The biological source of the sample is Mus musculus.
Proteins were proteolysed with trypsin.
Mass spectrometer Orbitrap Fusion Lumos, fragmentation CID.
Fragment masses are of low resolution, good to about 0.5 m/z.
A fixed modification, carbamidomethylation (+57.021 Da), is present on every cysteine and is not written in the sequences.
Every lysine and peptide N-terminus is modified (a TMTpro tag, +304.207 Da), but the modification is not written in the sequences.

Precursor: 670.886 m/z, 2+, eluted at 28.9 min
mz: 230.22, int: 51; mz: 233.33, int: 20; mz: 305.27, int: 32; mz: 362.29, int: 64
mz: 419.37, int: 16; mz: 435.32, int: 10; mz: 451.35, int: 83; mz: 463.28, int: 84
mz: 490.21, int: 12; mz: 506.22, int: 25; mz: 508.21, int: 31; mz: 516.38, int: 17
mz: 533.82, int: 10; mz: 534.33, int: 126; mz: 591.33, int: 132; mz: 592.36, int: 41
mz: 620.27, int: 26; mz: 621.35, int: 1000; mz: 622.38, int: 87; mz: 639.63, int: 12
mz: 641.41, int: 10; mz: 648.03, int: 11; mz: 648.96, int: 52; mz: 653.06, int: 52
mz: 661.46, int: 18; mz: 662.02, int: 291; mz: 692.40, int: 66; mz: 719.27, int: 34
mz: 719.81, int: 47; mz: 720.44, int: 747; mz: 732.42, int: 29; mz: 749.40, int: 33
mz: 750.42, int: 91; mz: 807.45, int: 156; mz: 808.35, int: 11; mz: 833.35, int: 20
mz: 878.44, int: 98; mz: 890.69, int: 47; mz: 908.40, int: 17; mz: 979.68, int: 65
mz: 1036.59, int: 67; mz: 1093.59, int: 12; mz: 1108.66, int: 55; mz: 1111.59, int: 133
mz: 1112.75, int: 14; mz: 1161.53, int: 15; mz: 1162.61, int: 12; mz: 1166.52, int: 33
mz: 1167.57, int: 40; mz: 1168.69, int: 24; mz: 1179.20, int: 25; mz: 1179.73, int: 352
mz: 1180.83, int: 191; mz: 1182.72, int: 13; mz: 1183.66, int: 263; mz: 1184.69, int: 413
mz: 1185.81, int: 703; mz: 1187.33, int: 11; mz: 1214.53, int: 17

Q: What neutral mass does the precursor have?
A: That works out to 1339.757 Da: (m/z − 1.00728) × 2.

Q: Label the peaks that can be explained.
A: y4 at 508.21; y5 +I at 621.35; y6 +W at 807.45; y7 +A at 878.44; y8 +T at 979.68; b1 +G at 362.29; b2 +T at 463.28; b3 +A at 534.33; b4 +W at 720.44; b8 at 1166.52; a2 at 435.32; a3 at 506.22; a4 at 692.40; precursor-H2O++ at 662.02; y5 iso1 at 622.38; y6 iso1 at 808.35

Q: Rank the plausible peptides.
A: {"GTAWIAVYR": "98%"}

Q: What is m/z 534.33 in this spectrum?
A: The ion at m/z 534.33 is b3, corresponding to the first 3 residues (GTA), charge 1+.

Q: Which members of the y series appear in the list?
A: y4, y5, y6, y7 and y8.